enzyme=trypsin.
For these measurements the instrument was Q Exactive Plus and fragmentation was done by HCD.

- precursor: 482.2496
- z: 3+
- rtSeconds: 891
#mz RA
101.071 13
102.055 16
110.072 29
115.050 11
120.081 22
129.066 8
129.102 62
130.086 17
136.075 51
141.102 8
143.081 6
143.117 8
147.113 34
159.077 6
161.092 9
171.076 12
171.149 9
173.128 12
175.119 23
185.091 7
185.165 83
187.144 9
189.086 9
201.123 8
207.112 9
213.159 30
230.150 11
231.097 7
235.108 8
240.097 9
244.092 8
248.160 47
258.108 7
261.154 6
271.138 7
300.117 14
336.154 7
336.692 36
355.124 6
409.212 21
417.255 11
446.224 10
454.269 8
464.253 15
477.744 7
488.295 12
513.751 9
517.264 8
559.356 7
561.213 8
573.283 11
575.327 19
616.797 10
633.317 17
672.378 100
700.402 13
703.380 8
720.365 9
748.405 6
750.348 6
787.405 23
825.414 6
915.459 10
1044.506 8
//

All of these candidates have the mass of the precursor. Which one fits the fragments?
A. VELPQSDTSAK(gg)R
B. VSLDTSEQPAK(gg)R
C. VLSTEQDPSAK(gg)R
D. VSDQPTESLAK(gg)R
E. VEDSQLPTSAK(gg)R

C = VLSTEQDPSAK(gg)R. Ion matches (b and y): 4 for A, 4 for B, 12 for C, 3 for D and 4 for E.

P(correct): 99%
Peak annotations: immonium Q 101.071 | immonium E 102.055 | y1 175.119 | a2 185.165 | b2 213.159 | int(DPS) 300.117 | y5²⁺ 336.692 | y2 417.255 | y3 488.295 | y8-H2O²⁺ 513.751 | y9²⁺ 573.283 | y4 575.327 | y10²⁺ 616.797 | y5 672.378 | y6 787.405 | y7 915.459 | y8 1044.506